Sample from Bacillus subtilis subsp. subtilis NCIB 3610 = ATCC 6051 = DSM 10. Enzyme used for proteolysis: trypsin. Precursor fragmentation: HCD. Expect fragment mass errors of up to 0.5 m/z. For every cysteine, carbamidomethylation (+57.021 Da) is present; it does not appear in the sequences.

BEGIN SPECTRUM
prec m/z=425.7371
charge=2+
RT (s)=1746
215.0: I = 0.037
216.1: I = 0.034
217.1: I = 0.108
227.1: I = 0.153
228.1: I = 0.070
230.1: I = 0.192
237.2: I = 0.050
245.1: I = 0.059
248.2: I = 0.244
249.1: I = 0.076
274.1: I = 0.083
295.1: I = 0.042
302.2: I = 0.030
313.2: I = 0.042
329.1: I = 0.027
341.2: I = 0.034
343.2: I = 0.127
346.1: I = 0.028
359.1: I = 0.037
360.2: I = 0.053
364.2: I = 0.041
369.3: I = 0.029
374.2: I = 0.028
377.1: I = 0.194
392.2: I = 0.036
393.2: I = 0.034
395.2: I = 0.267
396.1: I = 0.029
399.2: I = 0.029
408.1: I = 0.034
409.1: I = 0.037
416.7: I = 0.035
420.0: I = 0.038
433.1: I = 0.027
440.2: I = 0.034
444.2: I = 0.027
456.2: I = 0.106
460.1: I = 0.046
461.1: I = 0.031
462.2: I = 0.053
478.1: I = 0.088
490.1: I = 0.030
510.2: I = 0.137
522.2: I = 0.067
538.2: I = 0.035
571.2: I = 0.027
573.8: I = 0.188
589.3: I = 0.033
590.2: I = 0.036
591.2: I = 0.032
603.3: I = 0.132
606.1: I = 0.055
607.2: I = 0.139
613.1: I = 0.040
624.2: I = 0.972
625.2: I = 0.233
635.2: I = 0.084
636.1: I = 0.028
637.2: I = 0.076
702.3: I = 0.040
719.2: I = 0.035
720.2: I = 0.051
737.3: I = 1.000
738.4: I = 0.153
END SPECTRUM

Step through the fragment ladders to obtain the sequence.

The precursor's neutral mass is 849.460 Da, given m/z 425.7371 and charge 2+.

We read the y series from the C-terminus, starting from water plus a proton (19.018):
y2 248.2: +229.2 = perhaps D + N, or K/Q + T (order unknown)
y3 395.2: +147.0 = F
y4 510.2: +115.0 = D
y5 624.2: +114.0 = N
y6 737.3: +113.1 = L/I
Intact peptide (MH+) less the final y ion: 113.2 = L/I

b series, read from the N-terminus, starting from a proton (1.007):
b2 227.1: +226.1 = perhaps E + P, or L/I + L/I (order unknown)
b3 341.2: +114.1 = N
b4 456.2: +115.0 = D
b5 603.3: +147.1 = F
Remainder from the last b ion to MH+ minus water: 229.2 = perhaps D + N, or K/Q + T (order unknown)

From these steps alone: LLNDF[229.2]. L is written for L/I.

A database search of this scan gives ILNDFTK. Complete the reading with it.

- TK: calculated 229.143, observed 229.2
Peptide mass: 849.460 Da (calculated).

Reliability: 0.99
Assignments:
| m/z | ion |
|---|---|
| 737.3 | y6 |
| 624.2 | y5 |
| 395.2 | y3 |
| 248.2 | y2 |
| 625.2 | y5 13C |
| 377.1 | y3-H2O |
| 230.1 | y2-H2O |
| 227.1 | b2 |
| 738.4 | y6 13C |
| 607.2 | y5-NH3 |
| 510.2 | y4 |
| 603.3 | b5 |
| 456.2 | b4 |
| 313.2 | a3 |
| 341.2 | b3 |
| 396.1 | y3 13C |